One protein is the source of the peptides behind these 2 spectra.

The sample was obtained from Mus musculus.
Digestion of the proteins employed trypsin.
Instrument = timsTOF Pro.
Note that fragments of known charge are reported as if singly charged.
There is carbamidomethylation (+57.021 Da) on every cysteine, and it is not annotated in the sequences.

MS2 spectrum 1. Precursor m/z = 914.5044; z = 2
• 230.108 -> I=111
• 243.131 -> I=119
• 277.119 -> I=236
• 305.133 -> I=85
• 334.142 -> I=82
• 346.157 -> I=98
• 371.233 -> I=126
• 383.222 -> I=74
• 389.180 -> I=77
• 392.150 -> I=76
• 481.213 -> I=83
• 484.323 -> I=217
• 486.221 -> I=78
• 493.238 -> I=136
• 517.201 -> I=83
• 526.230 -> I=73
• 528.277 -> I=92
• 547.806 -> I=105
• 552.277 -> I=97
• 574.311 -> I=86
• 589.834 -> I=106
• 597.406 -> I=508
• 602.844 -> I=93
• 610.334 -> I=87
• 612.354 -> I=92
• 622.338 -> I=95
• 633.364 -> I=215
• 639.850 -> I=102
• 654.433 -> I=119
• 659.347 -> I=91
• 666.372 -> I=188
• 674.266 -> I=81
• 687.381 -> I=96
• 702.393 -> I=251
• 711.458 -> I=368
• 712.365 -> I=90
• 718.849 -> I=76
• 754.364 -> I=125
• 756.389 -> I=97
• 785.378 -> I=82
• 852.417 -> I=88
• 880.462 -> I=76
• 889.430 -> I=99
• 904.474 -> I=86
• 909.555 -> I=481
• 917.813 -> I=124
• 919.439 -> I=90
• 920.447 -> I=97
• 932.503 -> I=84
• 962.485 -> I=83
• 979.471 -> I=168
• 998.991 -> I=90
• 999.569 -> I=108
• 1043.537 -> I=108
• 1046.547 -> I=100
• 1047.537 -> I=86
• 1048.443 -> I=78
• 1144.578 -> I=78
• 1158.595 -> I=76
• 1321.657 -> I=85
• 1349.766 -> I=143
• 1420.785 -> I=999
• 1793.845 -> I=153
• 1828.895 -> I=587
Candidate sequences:
  RLTLLGGPTPNTGAALEF [very high, 99%]
Interpreted peaks: int LE at 243.131, y_2-H2O at 277.119, b_3 at 371.233, b_4 at 484.323, b_5 at 597.406, b_12-NH3++ at 602.844, b_13++ at 639.850, b_6 at 654.433, b_14-H2O++ at 666.372, b_15-NH3++ at 702.393, b_7 at 711.458, b_9 at 909.555, y_9 at 919.439, y_9 M+1 at 920.447, b_14 at 1349.766, b_15 at 1420.785

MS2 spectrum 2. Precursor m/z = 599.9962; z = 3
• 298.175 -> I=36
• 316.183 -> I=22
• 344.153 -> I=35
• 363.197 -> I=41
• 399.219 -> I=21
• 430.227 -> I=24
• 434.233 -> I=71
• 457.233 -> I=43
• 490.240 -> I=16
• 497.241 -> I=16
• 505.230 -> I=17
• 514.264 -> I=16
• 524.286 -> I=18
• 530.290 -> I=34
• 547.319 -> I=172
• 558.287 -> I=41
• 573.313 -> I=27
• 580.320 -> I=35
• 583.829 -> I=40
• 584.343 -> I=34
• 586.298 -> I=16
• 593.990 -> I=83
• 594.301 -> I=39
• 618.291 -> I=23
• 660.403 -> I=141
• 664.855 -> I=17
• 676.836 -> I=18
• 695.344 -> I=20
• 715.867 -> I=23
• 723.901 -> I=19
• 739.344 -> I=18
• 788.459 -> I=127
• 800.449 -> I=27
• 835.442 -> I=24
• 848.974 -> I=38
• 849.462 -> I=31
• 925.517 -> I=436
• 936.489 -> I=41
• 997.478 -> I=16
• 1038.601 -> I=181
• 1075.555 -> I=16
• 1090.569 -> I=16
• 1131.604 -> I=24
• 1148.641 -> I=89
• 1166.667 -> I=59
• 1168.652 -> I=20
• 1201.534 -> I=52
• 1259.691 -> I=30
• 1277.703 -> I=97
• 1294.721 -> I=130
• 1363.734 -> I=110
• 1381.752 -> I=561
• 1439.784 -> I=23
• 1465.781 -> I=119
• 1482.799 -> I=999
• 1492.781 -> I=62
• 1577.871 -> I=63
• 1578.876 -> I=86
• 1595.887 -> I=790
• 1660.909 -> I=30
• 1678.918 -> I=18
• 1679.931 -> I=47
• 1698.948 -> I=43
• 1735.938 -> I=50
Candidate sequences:
  TTLTSQQIHQILASTR [very high, 99%]
Interpreted peaks: b_3-H2O at 298.175, b_3 at 316.183, int SQQ at 344.153, y_3 at 363.197, b_4-H2O at 399.219, int LTSQ at 430.227, y_4 at 434.233, y_5-NH3 at 530.290, y_5 at 547.319, y_10++ at 583.829, prec-H2O+++ at 593.990, y_6 at 660.403, y_7 at 788.459, y_15++ at 848.974, y_8 at 925.517, y_9 at 1038.601, y_10-H2O at 1148.641, y_10 at 1166.667, y_11-NH3 at 1277.703, y_11 at 1294.721, y_12-H2O at 1363.734, y_12 at 1381.752, y_13-NH3 at 1465.781, y_13 at 1482.799, y_14-H2O at 1577.871, y_14-NH3 at 1578.876, y_14 at 1595.887, y_15-H2O at 1678.918

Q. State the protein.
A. Collagen alpha-3(VI) chain (Col6a3, E9PWQ3).